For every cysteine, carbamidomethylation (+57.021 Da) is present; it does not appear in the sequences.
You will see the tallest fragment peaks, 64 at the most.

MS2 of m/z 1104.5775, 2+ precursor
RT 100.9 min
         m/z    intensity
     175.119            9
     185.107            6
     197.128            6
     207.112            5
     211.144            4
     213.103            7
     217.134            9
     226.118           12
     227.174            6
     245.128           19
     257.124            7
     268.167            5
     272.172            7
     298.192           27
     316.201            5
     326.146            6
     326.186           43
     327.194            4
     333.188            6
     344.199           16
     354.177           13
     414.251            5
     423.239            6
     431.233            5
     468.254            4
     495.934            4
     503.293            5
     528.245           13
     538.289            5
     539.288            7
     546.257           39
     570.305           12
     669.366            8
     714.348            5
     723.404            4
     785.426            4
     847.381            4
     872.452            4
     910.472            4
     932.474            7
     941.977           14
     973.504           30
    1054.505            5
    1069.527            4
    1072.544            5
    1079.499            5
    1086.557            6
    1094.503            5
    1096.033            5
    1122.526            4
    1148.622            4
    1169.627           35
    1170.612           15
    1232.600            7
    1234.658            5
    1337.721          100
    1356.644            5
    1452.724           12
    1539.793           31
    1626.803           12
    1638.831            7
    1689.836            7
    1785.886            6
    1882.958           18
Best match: [+26.0157]-LWPFVSDPAPVPSSQAAVSAR (fairly high, 85%)
Mods: an acetaldehyde adduct on the N-terminus
Calculated monoisotopic mass: 2207.1375 Da
Bonds covered: 11 of 20
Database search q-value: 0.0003
Protein match: Syntaxin-binding protein 2 (Stxbp2, Q64324)
Taxon: Mus musculus
Fragment annotation: y1 at 175.119 | y3 at 333.188 | y5 at 503.293 | y10 at 973.504 | y12 at 1169.627 | y14 at 1337.721 | y15 at 1452.724 | y16 at 1539.793 | y17 at 1638.831 | y18 at 1785.886 | y19 at 1882.958 | y19++ at 941.977 | b2 at 326.186 | b3 at 423.239 | b4 at 570.305 | b5 at 669.366 | y4-H2O at 414.251 | a2 at 298.192 | internal-PV at 197.128 | internal-PF-CO at 217.134 | internal-PF at 245.128 | internal-APV at 268.167 | internal-PFV at 344.199 | internal-PFVSD at 546.257

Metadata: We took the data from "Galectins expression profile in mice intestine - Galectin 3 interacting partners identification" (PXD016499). The biological material was derived from Mus musculus. Experimental condition: strain: C57BL/6; material: jejunum enterocytes. Digestion of the proteins employed trypsin. Tandem mass spectra were obtained by HCD.